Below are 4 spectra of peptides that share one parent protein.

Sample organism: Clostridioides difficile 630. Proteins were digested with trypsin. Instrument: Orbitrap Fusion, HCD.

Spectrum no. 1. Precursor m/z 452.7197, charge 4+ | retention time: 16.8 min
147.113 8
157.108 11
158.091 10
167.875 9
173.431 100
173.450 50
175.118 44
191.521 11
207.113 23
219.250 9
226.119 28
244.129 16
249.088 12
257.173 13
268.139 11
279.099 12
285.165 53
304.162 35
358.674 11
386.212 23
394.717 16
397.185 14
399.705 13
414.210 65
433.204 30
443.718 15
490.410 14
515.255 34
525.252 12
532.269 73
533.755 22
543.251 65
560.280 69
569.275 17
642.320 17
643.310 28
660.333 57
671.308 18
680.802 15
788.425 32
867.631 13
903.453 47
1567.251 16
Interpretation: RQEEQAYDKQVEER
Confidence: secure
Assignments:
* 157.108 = y1-H2O
* 158.091 = y1-NH3
* 175.118 = y1
* 244.129 = int DK
* 257.173 = a2
* 268.139 = b2-NH3
* 279.099 = int YD
* 285.165 = b2
* 304.162 = y2
* 386.212 = a3
* 394.717 = y6++
* 397.185 = b3-NH3
* 414.210 = b3
* 433.204 = y3
* 443.718 = y7-NH3++
* 515.255 = y4-NH3
* 532.269 = y4
* 533.755 = y8++
* 543.251 = b4
* 560.280 = y9-H2O++
* 569.275 = y9++
* 642.320 = y5-H2O
* 643.310 = y5-NH3
* 660.333 = y5
* 671.308 = b5
* 788.425 = y6
* 903.453 = y7

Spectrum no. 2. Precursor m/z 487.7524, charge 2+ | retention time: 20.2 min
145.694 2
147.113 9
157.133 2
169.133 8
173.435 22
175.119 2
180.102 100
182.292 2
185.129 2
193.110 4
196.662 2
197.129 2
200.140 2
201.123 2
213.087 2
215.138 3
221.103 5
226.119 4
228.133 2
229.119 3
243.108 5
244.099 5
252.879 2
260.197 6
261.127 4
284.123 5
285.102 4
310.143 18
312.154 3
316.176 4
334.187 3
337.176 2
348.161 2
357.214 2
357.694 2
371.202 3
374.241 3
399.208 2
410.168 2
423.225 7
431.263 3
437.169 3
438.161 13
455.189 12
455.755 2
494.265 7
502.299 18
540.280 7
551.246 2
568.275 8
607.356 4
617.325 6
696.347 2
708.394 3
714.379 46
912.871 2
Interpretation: LM[Oxidation]PDAGNIK
Confidence: secure
Assignments:
* 147.113 = y1
* 197.129 = b2-CH4SO
* 243.108 = int AGN
* 260.197 = y2
* 261.127 = b2
* 284.123 = int PDA
* 357.214 = y3-NH3
* 357.694 = y7++
* 374.241 = y3
* 431.263 = y4
* 455.189 = int PDAGN
* 455.755 = precursor-CH4SO++
* 502.299 = y5
* 568.275 = int PDAGNI
* 617.325 = y6
* 714.379 = y7

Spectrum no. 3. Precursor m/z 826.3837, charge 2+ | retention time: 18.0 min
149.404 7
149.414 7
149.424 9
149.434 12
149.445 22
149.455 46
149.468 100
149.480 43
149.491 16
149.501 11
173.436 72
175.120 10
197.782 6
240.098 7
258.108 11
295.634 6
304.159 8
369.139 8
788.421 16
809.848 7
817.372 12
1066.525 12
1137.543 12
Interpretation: QEEQAYDKQVEER
Confidence: secure
Assignments:
* 175.120 = y1
* 240.098 = b2-H2O
* 258.108 = b2
* 304.159 = y2
* 369.139 = b3-H2O
* 788.421 = y6
* 817.372 = precursor-H2O++
* 1066.525 = y8
* 1137.543 = y9

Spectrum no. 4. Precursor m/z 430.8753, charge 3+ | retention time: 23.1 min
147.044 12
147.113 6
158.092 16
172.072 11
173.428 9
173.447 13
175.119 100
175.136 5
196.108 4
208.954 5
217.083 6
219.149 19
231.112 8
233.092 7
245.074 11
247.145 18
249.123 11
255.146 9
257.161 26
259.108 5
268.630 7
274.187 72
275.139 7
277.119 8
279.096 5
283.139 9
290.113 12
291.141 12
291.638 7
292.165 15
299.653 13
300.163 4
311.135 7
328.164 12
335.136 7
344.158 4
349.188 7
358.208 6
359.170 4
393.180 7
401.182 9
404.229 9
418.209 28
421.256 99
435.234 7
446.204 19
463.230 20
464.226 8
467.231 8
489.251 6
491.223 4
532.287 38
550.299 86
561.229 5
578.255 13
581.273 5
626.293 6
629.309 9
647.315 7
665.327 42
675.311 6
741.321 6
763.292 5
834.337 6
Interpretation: YKGNYDEFVR
Confidence: secure
Assignments:
* 158.092 = y1-NH3
* 172.072 = int GN
* 175.119 = y1
* 219.149 = int FV-CO
* 247.145 = int FV
* 249.123 = int EF-CO
* 257.161 = y2-NH3
* 259.108 = int EF-H2O
* 274.187 = y2
* 275.139 = b2-NH3
* 277.119 = int EF
* 279.096 = int YD
* 292.165 = b2
* 335.136 = int GNY
* 349.188 = b3
* 404.229 = y3-NH3
* 421.256 = y3
* 435.234 = a4
* 446.204 = b4-NH3
* 463.230 = b4
* 491.223 = y8-H2O++
* 532.287 = y4-H2O
* 550.299 = y4
* 626.293 = b5
* 647.315 = y5-H2O
* 665.327 = y5
* 741.321 = b6

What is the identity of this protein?
ABC-type transport system, ATP-binding protein (CD630_07850, Q189Y0).

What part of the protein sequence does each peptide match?
LMPDAGNIK (51-59), YKGNYDEFVR (238-247), RQEEQAYDKQVEER (254-267), QEEQAYDKQVEER (255-267).

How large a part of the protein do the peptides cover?
The covered part amounts to 33 of 516 residues (6%).